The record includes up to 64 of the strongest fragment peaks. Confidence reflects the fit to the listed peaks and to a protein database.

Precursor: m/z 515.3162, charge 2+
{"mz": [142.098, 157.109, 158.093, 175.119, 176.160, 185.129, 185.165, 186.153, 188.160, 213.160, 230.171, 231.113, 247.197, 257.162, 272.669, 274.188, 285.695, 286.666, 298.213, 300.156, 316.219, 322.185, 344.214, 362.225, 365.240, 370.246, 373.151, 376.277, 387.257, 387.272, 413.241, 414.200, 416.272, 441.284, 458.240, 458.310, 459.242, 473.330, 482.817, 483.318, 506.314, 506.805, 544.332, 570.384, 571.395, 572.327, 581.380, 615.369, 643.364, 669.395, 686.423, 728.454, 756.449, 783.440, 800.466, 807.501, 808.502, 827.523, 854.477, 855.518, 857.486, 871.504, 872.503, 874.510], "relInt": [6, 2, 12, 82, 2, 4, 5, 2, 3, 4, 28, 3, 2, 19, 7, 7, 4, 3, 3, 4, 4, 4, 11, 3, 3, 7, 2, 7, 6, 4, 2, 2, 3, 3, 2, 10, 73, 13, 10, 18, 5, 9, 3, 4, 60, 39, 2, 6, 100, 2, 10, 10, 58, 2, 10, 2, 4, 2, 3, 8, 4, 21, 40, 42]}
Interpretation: (tmt)-NDIAIVR 75%; (tmt)-NDIALVR 20%
Measured neutral mass: 1028.618 Da
Peaks accounted for under the best match:
643.364 b4+
175.119 y1+
459.242 b2+
571.395 y5+
756.449 b5+
572.327 b3+
230.171 cleaved tag
257.162 y2-NH3+
158.093 y1-NH3+
344.214 b1+
728.454 a5+
458.310 y4+
686.423 y6+
506.805 p-NH3++
855.518 b6+
274.188 y2+
370.246 y3-NH3+
615.369 a4+
185.165 int IV-CO
506.314 p-H2O++
316.219 a1+
185.129 int IA
213.160 int IV
387.272 y3+
300.156 int DIA
298.213 int IAI
544.332 a3+
441.284 y4-NH3+
827.523 a6+
669.395 y6-NH3+
157.109 y1-H2O+
413.241 int DIAI

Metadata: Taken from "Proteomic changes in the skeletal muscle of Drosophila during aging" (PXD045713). The sample was prepared from Drosophila melanogaster. Enzyme used for proteolysis: trypsin. Fragmentation by HCD; spectra measured on Orbitrap Fusion.